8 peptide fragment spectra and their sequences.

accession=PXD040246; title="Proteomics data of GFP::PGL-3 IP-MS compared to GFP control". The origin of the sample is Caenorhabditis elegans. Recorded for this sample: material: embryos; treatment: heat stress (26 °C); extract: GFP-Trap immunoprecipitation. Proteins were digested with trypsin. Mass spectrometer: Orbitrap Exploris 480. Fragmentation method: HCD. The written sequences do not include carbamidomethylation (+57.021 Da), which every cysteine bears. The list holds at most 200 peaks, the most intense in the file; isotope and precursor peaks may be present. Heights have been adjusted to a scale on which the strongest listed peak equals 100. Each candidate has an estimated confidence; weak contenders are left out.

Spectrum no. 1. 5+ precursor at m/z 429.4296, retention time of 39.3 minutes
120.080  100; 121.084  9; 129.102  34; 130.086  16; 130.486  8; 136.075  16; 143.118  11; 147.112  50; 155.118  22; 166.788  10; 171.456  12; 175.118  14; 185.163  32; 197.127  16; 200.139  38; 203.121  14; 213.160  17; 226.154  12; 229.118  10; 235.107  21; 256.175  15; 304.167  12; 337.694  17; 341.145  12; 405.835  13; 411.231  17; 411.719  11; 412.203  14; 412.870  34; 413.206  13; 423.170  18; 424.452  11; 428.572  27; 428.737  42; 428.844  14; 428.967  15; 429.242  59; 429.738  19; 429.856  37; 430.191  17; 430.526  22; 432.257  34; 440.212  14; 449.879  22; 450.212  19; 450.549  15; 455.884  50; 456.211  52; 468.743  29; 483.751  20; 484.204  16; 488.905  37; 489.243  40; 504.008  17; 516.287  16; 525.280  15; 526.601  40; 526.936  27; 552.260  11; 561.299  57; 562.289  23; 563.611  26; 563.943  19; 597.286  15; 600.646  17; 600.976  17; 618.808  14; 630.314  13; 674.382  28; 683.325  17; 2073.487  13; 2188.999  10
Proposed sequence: IVMHIKEDQIDFLEERK
Assignment confidence: 0.99
Labelled peaks: 120.080: immonium F, 561.299: y4, 147.112: y1, 432.257: y3, 129.102: y1-H2O, 185.163: a2, 468.743: y7²⁺, 674.382: y5, 483.751: b8²⁺, 337.694: y5²⁺, 213.160: b2, 600.646: y14³⁺, 600.976: y14³⁺+i, 411.231: y6²⁺, 130.086: y1-NH3, 525.280: y8²⁺, 121.084: immonium F+i

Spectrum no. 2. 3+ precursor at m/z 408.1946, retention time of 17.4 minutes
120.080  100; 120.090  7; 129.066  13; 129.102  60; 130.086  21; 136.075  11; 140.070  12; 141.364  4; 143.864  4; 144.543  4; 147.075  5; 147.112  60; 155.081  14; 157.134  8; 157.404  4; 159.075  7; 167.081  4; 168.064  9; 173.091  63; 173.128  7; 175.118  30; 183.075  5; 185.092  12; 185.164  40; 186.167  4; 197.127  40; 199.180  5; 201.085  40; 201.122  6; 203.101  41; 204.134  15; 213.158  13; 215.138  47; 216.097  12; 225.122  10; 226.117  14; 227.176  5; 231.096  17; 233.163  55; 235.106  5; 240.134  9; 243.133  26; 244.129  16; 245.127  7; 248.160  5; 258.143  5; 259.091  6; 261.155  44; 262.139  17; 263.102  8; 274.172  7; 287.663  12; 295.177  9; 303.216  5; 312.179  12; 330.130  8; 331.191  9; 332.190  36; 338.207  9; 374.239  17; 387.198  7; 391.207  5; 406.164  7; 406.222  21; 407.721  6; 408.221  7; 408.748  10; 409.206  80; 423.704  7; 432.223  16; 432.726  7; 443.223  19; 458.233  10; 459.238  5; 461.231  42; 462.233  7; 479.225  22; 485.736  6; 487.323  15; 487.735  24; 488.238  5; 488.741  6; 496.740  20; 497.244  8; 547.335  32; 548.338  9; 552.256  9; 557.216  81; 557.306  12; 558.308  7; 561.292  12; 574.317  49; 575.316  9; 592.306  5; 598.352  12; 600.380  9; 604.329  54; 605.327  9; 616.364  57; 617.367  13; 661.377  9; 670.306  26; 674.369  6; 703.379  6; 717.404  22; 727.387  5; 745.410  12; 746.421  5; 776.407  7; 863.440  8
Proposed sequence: TEESDNPFKR
Assignment confidence: 0.99
Labelled peaks: 120.080: immonium F, 203.101: a2, 547.335: y4, 175.118: y1, 487.735: y8-H2O²⁺, 496.740: y8²⁺, 231.096: b2, 432.223: y7²⁺, 331.191: y5²⁺, 548.338: y4+i, 552.256: y9-H2O²⁺, 661.377: y5, 863.440: y7, 497.244: y8²⁺+i, 776.407: y6, 423.704: y7-NH3²⁺, 432.726: y7²⁺+i, 274.172: y4²⁺, 303.216: y2, 488.238: y8-H2O²⁺+i

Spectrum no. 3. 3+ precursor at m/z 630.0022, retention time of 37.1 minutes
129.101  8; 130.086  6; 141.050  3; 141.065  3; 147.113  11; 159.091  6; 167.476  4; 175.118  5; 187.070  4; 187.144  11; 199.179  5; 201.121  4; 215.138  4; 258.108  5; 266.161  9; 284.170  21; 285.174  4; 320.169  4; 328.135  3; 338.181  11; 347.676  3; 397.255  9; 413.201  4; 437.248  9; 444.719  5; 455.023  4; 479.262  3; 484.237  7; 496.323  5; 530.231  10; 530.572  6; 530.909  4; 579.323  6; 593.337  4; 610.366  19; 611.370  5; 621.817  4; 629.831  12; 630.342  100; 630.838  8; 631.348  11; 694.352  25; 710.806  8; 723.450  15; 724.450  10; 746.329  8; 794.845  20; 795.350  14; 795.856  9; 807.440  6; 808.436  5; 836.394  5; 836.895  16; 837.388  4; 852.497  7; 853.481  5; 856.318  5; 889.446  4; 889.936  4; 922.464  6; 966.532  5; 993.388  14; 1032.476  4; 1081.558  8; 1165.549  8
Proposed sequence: LSHVAADIDNEINVIHK
Assignment confidence: 0.99
Labelled peaks: 694.352: b7, 284.170: y2, 610.366: y5, 723.450: y6, 147.113: y1, 338.181: b3, 724.450: y6+i, 437.248: b4, 266.161: y2-H2O, 397.255: y3, 129.101: y1-H2O, 1081.558: y9, 1165.549: b11, 852.497: y7, 922.464: b9, 579.323: b6, 130.086: y1-NH3, 807.440: b8, 496.323: y4, 611.370: y5+i, 258.108: internal AAD, 966.532: y8, 285.174: y2+i, 320.169: b3-H2O, 187.070: internal AD, 201.121: b2, 593.337: y5-NH3, 347.676: b7²⁺

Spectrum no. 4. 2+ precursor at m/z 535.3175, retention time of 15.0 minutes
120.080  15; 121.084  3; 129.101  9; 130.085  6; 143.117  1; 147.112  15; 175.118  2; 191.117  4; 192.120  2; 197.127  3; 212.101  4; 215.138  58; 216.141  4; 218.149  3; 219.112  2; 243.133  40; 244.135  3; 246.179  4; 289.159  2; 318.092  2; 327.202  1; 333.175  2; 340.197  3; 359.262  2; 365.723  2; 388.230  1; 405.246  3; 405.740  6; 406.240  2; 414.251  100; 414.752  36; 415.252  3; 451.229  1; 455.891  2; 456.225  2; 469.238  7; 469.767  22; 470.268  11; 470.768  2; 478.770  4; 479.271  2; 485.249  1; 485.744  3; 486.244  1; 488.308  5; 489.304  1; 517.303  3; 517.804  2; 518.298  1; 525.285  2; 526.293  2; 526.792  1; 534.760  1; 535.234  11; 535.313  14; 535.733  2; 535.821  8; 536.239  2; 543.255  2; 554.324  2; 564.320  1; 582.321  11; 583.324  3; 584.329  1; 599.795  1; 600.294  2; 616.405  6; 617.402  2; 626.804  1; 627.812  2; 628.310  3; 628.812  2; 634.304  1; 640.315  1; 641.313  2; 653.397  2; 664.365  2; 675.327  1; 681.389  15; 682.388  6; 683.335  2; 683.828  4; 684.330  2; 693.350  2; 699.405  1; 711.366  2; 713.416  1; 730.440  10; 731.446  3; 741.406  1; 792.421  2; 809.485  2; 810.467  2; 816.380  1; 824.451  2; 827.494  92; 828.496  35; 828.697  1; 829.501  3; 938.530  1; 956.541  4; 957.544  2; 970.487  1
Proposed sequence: IEPNKEIVK
Assignment confidence: 0.99
Labelled peaks: 414.251: y7²⁺, 827.494: y7, 215.138: a2, 243.133: b2, 414.752: y7²⁺+i, 828.496: y7+i, 469.767: y8-H2O²⁺, 681.389: internal PNKEIV, 147.112: y1, 535.313: precursor²⁺, 582.321: b5, 470.268: y8-H2O²⁺+i, 730.440: y6, 129.101: y1-H2O, 469.238: internal EPNK, 130.085: y1-NH3, 405.740: y7-NH3²⁺, 616.405: y5, 682.388: internal PNKEIV+i, 488.308: y4, 246.179: y2, 216.141: a2+i, 212.101: internal PN, 956.541: y8, 478.770: y8²⁺, 829.501: y7+2i, 244.135: b2+i, 340.197: internal PNK, 415.252: y7²⁺+2i, 405.246: y7-H2O²⁺, 731.446: y6+i, 583.324: b5+i, 810.467: y7-NH3, 824.451: b7, 957.544: y8+i, 693.350: b6-H2O, 359.262: y3, 365.723: y6²⁺, 554.324: a5, 406.240: y7-NH3²⁺+i, 711.366: b6, 470.768: y8-H2O²⁺+2i, 479.271: y8²⁺+i, 809.485: y7-H2O, 713.416: y6-NH3, 584.329: b5+2i, 938.530: y8-H2O, 564.320: b5-H2O

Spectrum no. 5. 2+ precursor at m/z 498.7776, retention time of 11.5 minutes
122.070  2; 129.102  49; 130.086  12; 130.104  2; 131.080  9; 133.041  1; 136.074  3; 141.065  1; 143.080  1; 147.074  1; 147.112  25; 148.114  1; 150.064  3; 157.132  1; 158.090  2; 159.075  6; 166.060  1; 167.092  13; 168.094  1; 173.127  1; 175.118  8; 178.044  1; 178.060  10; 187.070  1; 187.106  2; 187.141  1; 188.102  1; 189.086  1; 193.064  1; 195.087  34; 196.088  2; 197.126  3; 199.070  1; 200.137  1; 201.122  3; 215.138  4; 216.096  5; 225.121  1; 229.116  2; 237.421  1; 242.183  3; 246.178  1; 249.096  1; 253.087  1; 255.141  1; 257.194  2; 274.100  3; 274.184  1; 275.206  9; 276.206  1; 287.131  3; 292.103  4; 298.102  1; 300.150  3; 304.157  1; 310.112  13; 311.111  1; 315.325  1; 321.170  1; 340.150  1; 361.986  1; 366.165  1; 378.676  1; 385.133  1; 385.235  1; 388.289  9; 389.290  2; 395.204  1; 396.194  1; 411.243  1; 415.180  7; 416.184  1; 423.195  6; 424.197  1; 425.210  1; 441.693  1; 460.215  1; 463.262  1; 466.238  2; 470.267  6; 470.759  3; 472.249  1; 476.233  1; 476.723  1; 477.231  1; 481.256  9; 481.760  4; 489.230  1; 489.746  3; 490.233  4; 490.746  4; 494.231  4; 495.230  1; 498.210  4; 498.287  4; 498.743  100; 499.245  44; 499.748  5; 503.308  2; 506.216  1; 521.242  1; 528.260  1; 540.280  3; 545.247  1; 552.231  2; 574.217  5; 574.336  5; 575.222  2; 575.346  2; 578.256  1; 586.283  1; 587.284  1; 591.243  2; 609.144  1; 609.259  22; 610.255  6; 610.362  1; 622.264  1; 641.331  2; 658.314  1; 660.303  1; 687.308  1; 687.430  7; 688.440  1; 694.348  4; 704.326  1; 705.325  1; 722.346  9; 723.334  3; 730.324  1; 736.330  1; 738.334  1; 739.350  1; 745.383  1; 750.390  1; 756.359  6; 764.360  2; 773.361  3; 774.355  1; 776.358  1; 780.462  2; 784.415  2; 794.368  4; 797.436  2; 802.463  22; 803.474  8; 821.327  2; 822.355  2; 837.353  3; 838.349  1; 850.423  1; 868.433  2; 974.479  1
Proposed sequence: GHDLADIKK
Assignment confidence: 0.99
Labelled peaks: 129.102: y1-H2O, 195.087: b2, 147.112: y1, 802.463: y7, 609.259: b6, 167.092: a2, 310.112: b3, 130.086: y1-NH3, 722.346: b7, 388.289: y3, 275.206: y2, 415.180: internal DLAD, 687.430: y6, 470.267: y8²⁺, 423.195: b4, 159.075: internal AD-CO, 694.348: a7, 494.231: b5, 292.103: b3-H2O, 242.183: internal IK, 201.122: internal DL-CO, 130.104: y1-H2O+i, 196.088: b2+i, 257.194: y2-H2O, 229.116: internal DL, 466.238: a5, 389.290: y3+i, 591.243: b6-H2O, 148.114: y1+i, 395.204: a4, 495.230: b5+i, 704.326: b7-H2O, 416.184: internal DLAD+i, 424.197: b4+i, 187.070: internal AD, 168.094: a2+i

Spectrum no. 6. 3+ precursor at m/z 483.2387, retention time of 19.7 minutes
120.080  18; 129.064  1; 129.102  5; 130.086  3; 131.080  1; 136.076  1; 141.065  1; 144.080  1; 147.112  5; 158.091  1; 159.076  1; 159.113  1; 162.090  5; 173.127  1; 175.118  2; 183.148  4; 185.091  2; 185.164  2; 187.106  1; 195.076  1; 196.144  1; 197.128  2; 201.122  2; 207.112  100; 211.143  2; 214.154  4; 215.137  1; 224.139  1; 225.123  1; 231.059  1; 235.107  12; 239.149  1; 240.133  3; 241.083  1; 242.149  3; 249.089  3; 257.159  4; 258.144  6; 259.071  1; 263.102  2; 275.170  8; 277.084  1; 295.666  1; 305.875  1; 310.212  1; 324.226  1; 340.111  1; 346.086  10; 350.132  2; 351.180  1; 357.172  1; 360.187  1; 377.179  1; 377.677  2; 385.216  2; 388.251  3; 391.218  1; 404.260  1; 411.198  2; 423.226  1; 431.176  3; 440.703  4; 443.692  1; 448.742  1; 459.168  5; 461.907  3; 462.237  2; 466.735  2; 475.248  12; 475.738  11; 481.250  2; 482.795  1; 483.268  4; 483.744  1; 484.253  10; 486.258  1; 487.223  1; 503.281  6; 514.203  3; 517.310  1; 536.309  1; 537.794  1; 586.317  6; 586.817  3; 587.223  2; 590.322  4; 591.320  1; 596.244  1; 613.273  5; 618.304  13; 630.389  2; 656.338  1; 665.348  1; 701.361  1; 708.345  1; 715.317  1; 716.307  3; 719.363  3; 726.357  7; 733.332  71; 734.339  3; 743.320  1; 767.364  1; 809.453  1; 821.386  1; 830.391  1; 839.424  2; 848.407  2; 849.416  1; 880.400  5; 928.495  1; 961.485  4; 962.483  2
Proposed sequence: M(+15.99)EPILEEGETRK
Assignment confidence: 0.90
Labelled peaks: 586.317: y10²⁺, 147.112: y1, 129.102: y1-H2O, 961.485: y8, 590.322: y5, 249.089: a2, 586.817: y10²⁺+i, 719.363: y6, 461.907: precursor-CH4SO³⁺, 130.086: y1-NH3, 848.407: y7, 462.237: precursor-CH4SO³⁺+i, 481.250: y8²⁺, 962.483: y8+i, 360.187: y6²⁺, 537.794: y9²⁺, 849.416: y7+i, 404.260: y3, 701.361: y6-H2O, 536.309: b5-CH4SO, 259.071: b2-H2O, 665.348: b6-CH4SO, 277.084: b2, 487.223: b4, 351.180: y6-H2O²⁺, 295.666: y5²⁺, 591.320: y5+i, 830.391: y7-H2O

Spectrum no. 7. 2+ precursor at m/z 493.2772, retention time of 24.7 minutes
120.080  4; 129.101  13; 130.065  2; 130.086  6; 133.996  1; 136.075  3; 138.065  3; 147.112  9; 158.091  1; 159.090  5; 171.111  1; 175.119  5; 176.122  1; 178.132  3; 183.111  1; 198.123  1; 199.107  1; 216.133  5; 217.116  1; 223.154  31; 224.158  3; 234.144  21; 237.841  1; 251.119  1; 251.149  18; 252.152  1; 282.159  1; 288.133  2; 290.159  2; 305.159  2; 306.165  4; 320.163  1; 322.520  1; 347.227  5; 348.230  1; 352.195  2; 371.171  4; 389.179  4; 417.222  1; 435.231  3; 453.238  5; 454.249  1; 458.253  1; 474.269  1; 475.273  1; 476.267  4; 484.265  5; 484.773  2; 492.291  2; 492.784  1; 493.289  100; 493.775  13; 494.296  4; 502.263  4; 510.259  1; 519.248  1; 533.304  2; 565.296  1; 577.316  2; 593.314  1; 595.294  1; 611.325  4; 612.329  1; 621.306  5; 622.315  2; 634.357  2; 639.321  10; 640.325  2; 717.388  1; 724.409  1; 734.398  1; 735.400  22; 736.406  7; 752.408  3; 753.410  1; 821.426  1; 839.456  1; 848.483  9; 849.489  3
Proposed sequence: HITTWISK
Assignment confidence: 0.99
Labelled peaks: 223.154: a2, 735.400: y6, 234.144: y2, 251.149: b2, 129.101: y1-H2O, 639.321: b5, 848.483: y7, 147.112: y1, 736.406: y6+i, 130.086: y1-NH3, 159.090: immonium W, 621.306: b5-H2O, 216.133: y2-H2O, 347.227: y3, 484.265: precursor-H2O²⁺, 453.238: b4, 389.179: internal TTW, 611.325: a5, 371.171: internal TTW-H2O, 502.263: internal ITTW, 752.408: b6, 435.231: b4-H2O, 849.489: y7+i, 224.158: a2+i, 533.304: y4, 634.357: y5, 640.325: b5+i, 622.315: b5-H2O+i, 352.195: b3, 288.133: internal TW, 753.410: b6+i, 724.409: a6, 320.163: b5²⁺, 612.329: a5+i, 821.426: b7-H2O, 717.388: y6-H2O, 252.152: b2+i, 217.116: y2-NH3, 734.398: b6-H2O, 348.230: y3+i

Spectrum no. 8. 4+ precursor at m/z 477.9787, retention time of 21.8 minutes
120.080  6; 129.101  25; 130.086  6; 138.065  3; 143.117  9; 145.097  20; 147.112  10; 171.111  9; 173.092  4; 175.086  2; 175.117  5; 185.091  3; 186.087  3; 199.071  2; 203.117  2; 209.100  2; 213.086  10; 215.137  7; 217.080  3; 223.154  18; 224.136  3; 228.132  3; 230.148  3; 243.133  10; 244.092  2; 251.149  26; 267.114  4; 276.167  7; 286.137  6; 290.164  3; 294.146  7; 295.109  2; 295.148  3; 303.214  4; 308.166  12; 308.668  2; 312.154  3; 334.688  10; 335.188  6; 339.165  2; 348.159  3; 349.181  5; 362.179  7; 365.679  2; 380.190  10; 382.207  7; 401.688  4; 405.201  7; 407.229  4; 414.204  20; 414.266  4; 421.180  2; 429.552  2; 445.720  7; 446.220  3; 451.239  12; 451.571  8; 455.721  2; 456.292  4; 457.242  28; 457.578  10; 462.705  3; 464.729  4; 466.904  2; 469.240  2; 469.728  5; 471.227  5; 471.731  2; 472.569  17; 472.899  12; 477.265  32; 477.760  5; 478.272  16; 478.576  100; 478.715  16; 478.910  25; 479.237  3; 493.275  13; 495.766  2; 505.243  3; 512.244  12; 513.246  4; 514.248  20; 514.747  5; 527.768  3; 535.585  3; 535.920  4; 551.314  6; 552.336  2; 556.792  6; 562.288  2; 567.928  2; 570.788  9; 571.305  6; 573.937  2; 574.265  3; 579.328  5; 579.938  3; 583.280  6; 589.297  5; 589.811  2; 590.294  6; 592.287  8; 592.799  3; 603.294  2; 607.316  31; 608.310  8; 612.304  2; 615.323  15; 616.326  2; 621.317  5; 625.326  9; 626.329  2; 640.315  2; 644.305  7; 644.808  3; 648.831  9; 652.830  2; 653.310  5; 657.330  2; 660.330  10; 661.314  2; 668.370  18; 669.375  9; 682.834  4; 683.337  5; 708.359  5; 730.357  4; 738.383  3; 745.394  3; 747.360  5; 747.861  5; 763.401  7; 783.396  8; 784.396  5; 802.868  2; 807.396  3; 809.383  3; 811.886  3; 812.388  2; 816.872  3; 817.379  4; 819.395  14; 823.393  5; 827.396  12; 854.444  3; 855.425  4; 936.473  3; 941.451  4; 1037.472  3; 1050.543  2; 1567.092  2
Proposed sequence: TANEEADKNLDEFEKR
Assignment confidence: 0.90
Labelled peaks: 145.097: a2, 120.080: immonium F, 747.360: y12²⁺, 747.861: y12²⁺+i, 823.393: y6, 175.117: y1, 708.359: y5, 683.337: y11²⁺+i, 579.328: y4, 173.092: b2, 303.214: y2, 682.834: y11²⁺, 811.886: y13²⁺, 290.164: y4²⁺, 936.473: y7, 562.288: y4-NH3, 589.811: y9²⁺, 812.388: y13²⁺+i, 421.180: b8-H2O²⁺, 802.868: y13-H2O²⁺, 603.294: y15³⁺